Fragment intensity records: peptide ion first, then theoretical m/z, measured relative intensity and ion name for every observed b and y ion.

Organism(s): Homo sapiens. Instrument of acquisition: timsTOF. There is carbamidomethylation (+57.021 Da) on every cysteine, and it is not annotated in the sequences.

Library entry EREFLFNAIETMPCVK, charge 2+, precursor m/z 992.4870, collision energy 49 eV
"406.212","72" y3
"503.265","100" y4
"562.262","56" b4
"634.305","59" y5
"675.346","65" b5
"735.353","90" y6
"822.414","45" b6
"936.457","24" b7
"1007.495","71" b8
"1120.579","50" b9
"1309.628","42" y11
"1350.669","24" b11
"1481.709","46" b12

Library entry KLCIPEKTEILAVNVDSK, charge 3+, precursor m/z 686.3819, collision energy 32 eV
"448.240","20" y4
"515.301","59" b4
"550.294","100" b9++
"562.283","48" y5
"658.875","41" y12++
"661.352","47" y6
"663.378","64" b11++
"698.897","63" b12++
"732.389","39" y7
"741.396","65" b6
"771.922","66" y14++
"805.453","67" b14++
"845.473","52" y8
"869.491","50" b7
"958.557","32" y9
"1099.582","20" b9
"1396.787","16" b12

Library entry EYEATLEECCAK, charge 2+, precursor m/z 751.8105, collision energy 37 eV
"293.113","79" b2
"378.181","56" y3
"422.156","70" b3
"493.193","56" b4
"538.211","46" y4
"594.241","31" b5
"667.254","79" y5
"707.325","56" b6
"796.296","59" y6
"836.367","22" b7
"909.380","68" y7
"1010.428","64" y8
"1081.465","100" y9
"1210.508","51" y10

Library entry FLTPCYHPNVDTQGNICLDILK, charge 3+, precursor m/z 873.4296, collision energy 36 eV
"261.160","21" b2
"362.207","69" b3
"488.308","40" y4
"601.392","20" y5
"672.806","64" b11++
"761.423","44" y6
"815.870","92" b14++
"850.438","47" y15++
"874.507","27" y7
"919.413","32" b7
"988.550","23" y8
"1045.571","59" y9
"1080.514","47" y18++
"1129.041","100" y19++
"1179.564","92" y20++
"1180.046","58" b20++
"1236.107","19" y21++
"1274.677","53" y11
"1344.604","22" b11

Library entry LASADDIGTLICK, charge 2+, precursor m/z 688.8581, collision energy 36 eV
"307.143","43" y2
"420.228","59" y3
"458.225","41" b5
"533.312","24" y4
"573.251","31" b6
"634.359","31" y5
"686.336","5" b7
"691.381","100" y6
"804.465","33" y7
"844.405","19" b9
"919.492","22" y8
"957.489","40" b10
"1034.519","42" y9
"1192.588","20" y11
"1263.625","14" y12